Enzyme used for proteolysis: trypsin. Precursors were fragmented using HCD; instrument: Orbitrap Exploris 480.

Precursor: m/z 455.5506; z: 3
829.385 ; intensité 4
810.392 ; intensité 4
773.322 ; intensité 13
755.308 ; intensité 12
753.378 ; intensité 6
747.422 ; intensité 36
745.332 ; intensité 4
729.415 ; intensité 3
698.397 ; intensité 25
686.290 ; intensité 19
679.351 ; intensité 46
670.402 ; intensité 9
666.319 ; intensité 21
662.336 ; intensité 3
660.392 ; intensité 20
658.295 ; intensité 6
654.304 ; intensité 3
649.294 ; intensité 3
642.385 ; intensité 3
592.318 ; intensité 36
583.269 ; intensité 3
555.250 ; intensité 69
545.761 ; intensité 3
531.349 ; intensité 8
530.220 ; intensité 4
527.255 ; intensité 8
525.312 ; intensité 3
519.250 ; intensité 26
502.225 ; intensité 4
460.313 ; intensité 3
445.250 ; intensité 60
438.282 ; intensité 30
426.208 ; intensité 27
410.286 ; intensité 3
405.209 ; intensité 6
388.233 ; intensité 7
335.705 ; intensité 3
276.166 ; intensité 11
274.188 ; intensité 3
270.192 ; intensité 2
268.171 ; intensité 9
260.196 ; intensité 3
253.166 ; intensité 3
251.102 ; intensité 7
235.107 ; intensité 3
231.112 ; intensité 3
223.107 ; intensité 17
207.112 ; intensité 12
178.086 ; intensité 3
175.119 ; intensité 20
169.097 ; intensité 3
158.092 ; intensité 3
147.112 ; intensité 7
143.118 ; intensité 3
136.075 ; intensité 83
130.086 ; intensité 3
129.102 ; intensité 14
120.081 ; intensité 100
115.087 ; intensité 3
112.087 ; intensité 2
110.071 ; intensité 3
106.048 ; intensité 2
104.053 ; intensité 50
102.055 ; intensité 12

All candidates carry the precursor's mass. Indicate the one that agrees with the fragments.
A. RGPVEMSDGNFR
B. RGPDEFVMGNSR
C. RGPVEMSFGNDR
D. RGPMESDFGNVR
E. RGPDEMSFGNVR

Which one? E, RGPDEMSFGNVR.

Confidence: 0.99
Annotation: imm(F) 120.081; b(5) 555.250; y(4) 445.250; imm(M) 104.053; y(6) 679.351; y(5) 592.318; b(4) 426.208; y(1) 175.119; b(6) 686.290; b(7) 773.322; internal SF-CO 207.112; imm(E) 102.055; b(7)-H2O 755.308; a(5) 527.255; y(3) 388.233; a(6) 658.295; a(7) 745.332; y(7) 810.392; y(2) 274.188; internal SF 235.107; y(1)-NH3 158.092; imm(R-NH3) 112.087
Likely co-fragmented peptide: YSEASLIK/2 at m/z 455.75, with y(1) 147.112; b(2) 251.102; y(2) 260.196; y(4) 460.313; y(5) 531.349; y(6) 660.392; y(7) 747.422